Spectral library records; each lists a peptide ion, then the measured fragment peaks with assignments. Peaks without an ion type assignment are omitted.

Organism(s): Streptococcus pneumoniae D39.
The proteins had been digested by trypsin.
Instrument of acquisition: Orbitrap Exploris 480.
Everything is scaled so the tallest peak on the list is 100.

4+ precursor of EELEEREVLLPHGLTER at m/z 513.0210
575.31:100 (y5), 809.43:88 (y7), 559.97:59 (y14^3), 712.37:47 (y6), 356.69:41 (y6^2)
516.95:40 (y13^3), 597.66:38 (y15^3), 396.21:27 (y7-H2O^2), 241.08:22 (b2-H2O), 175.12:21 (y1)
231.10:19 (a2), 235.12:16 (internal-PH), 473.94:14 (y12^3), 243.13:11 (internal-EL), 207.12:11 (internal-PH-CO)
259.09:9 (b2), 897.39:9 (b7-H2O), 461.76:8 (y8^2), 215.14:8 (internal-LT), 354.17:7 (b3-H2O)
197.13:6 (internal-LT-H2O), 415.19:5 (internal-EER), 640.68:4 (y16^3), 544.24:4 (internal-EERE), 922.51:4 (y8)
768.35:4 (b6-H2O)
How sure: 0.99

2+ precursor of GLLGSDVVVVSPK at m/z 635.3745
986.54:100 (y10), 143.12:52 (a2), 331.20:42 (y3), 628.40:29 (y6), 929.52:27 (y9)
171.11:25 (b2), 968.54:23 (y10-H2O), 430.27:23 (y4), 244.17:22 (y2)
How sure: 0.99

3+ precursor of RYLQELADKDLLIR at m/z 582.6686
690.36:100 (b5), 629.40:58 (y5), 943.55:46 (y8), 872.51:46 (y7), 989.51:40 (b8)
175.12:36 (y1), 514.37:35 (y4), 561.32:35 (b4), 757.50:30 (y6), 803.45:29 (b6)
616.81:22 (b10^2), 433.26:20 (b3), 662.36:19 (a5), 577.00:19 (prec-NH3^3), 472.29:16 (y8^2)
874.49:16 (b7), 961.52:14 (a8), 1056.64:12 (y9), 345.68:12 (b5^2), 281.16:11 (b4^2)
401.29:10 (y3)
How sure: 0.99

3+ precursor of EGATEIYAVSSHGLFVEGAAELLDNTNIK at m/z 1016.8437
817.44:100 (y7), 704.36:94 (y6), 1258.66:91 (y12), 930.52:86 (y8), 1130.61:73 (y10)
470.19:66 (b5-H2O), 1059.57:65 (y9), 1224.62:58 (y23^2), 1387.72:54 (y13), 589.33:49 (y5)
583.27:42 (b6-H2O), 341.14:42 (b4-H2O), 1633.86:39 (y15), 1486.77:39 (y14), 488.20:38 (b5)
1201.65:31 (y11), 1397.69:29 (b14-H2O), 1562.75:24 (b15), 1415.68:23 (b14), 694.35:23 (y13^2)
231.10:23 (internal-TE), 475.29:22 (y4), 225.10:21 (internal-SH), 1661.84:21 (b16), 258.11:21 (b3)
746.34:21 (b7-H2O), 601.29:20 (b6), 359.16:20 (b4), 1345.68:19 (y25^2), 1143.09:19 (y22^2)
1369.70:18 (y13-H2O), 374.24:17 (y3)
How sure: 0.99